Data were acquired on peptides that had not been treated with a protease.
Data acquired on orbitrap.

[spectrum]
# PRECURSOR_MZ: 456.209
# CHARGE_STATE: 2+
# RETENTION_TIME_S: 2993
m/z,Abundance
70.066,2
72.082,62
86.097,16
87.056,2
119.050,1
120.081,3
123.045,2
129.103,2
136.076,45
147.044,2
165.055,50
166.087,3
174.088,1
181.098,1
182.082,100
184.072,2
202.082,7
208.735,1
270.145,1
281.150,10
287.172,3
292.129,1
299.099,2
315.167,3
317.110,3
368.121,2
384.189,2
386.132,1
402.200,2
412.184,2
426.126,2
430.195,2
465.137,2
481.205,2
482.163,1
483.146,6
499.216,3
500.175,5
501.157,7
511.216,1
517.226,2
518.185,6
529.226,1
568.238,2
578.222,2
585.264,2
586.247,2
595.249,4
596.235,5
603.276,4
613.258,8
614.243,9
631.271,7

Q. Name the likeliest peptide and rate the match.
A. NSDGSGLVY
Confidence: 99%

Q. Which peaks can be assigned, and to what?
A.
* 72.082 = immonium V
* 86.097 = immonium L/I
* 87.056 = a1
* 136.076 = immonium Y
* 174.088 = a2
* 182.082 = y1
* 184.072 = b2-H2O
* 202.082 = b2
* 281.150 = y2
* 299.099 = b3-H2O
* 315.167 = internal GSGL
* 317.110 = b3
* 500.175 = b6-H2O
* 501.157 = b6-NH3
* 518.185 = b6
* 603.276 = a7
* 613.258 = b7-H2O
* 614.243 = b7-NH3
* 631.271 = b7

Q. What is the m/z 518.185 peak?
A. m/z 518.185 represents b6, namely the first 6 residues (NSDGSG), charge 1+.

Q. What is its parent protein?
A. Integrin beta-like protein 1 (ITGBL1, O95965), residues 166 to 174.

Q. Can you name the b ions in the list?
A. b2, b3, b6 and b7.